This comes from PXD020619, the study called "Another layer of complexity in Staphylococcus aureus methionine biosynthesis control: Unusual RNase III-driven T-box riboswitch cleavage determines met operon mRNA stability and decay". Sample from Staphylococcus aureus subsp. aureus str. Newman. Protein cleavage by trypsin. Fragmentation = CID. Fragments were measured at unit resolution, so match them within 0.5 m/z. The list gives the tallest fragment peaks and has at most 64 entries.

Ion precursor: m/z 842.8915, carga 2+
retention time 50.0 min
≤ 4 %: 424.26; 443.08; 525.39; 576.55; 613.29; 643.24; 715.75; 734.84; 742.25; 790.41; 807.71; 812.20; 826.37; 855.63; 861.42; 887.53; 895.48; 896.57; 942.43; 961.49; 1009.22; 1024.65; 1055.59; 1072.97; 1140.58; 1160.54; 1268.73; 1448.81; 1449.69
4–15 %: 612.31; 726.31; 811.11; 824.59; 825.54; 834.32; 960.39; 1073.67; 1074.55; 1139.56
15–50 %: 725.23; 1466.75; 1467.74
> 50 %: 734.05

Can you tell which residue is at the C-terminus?
K (lysine).

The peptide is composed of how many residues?
Its length is 15 residues.

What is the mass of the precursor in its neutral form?
1683.768 Da, calculated as (m/z − 1.00728) × 2.

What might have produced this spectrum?
AM[Oxidation]PTEDEAVISTYNK
Conf.: 0.99
Runners-up: none in contention

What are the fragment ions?
525.39 [y4]; 612.31 [y5]; 613.29 [y5 isotope]; 725.23 [y6 or y13-H2O(2+)]; 734.05 [y13(2+)]; 790.41 [b7]; 824.59 [y7]; 861.42 [b8]; 895.48 [y8]; 896.57 [y8 isotope]; 960.39 [b9]; 961.49 [b9 isotope]; 1024.65 [y9]; 1073.67 [b10]; 1074.55 [b10 isotope]; 1139.56 [y10]; 1140.58 [y10 isotope]; 1268.73 [y11]; 1466.75 [y13]; 1467.74 [y13 isotope]